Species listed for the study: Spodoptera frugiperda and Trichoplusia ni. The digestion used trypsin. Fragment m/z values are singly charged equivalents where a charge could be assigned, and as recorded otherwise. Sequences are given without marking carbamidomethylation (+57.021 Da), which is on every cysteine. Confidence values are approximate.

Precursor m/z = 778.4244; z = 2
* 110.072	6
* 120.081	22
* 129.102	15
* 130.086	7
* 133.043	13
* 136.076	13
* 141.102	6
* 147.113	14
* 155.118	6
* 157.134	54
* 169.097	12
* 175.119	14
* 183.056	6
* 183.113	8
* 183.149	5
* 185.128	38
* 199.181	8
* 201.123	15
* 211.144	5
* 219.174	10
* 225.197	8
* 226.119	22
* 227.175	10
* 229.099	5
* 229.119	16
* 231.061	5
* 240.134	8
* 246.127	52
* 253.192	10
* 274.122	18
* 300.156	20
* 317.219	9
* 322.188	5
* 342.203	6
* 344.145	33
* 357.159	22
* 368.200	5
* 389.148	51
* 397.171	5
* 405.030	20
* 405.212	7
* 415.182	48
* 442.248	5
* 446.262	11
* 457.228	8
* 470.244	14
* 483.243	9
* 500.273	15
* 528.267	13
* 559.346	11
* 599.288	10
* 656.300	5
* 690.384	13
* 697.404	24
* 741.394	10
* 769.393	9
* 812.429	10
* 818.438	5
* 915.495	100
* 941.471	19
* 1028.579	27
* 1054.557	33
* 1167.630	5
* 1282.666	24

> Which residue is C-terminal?
Lysine, K.

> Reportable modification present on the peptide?
No modification to report.

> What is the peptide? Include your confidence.
ALDDILPQMLEGLK (prob. 99%)

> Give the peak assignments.
129.102	y1-H2O
130.086	y1-NH3
147.113	y1
157.134	a2
185.128	b2
300.156	b3
317.219	y3
342.203	DIL internal
344.145	LDD internal
357.159	PQM internal
397.171	b4-H2O
415.182	b4
446.262	y4
457.228	LDDI internal
470.244	LPQM internal
500.273	a5
528.267	b5
559.346	y5
599.288	PQMLE internal
690.384	y6
818.438	y7
915.495	y8
1028.579	y9

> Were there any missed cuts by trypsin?
None were missed.

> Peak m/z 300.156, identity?
At m/z 300.156: b3, corresponding to the first 3 residues (ALD), charge 1+.

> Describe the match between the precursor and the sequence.
The m/z calculates to 778.4236, so the error is +1.0 ppm.